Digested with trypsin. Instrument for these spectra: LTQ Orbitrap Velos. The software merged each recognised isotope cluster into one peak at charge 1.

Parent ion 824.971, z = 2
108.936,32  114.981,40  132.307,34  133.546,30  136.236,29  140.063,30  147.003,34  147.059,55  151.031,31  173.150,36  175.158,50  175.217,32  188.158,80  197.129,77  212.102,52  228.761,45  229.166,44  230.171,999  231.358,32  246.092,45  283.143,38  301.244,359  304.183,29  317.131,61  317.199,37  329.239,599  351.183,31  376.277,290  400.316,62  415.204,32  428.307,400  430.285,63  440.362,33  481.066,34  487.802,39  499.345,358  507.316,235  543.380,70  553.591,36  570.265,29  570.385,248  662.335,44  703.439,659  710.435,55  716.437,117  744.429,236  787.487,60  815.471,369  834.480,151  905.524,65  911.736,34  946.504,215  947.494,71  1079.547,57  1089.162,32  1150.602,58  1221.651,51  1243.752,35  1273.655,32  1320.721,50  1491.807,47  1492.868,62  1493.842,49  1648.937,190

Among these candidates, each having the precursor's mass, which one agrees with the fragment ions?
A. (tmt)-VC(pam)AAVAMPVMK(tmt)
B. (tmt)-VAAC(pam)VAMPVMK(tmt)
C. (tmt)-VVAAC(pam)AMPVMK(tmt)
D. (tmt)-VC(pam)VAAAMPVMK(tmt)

Chosen: C ((tmt)-VVAAC(pam)AMPVMK(tmt)). A count of matched b and y ions gives 11 for A, 11 for B, 17 for C and 11 for D.

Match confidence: 99%
Assignments: internal PV 197.129, intact tag 230.171, internal AC(pam) 246.092, a1+ 301.244, internal AAC(pam) 317.131, b1+ 329.239, y1+ 376.277, a2+ 400.316, b2+ 428.307, b3+ 499.345, y2+ 507.316, b4+ 570.385, y4+ 703.439, a5+ 716.437, b5+ 744.429, b6+ 815.471, y5+ 834.480, y6+ 905.524, b7+ 946.504, y7+ 1079.547, y8+ 1150.602, y9+ 1221.651, b10+ 1273.655, y10+ 1320.721, precursor+ 1648.937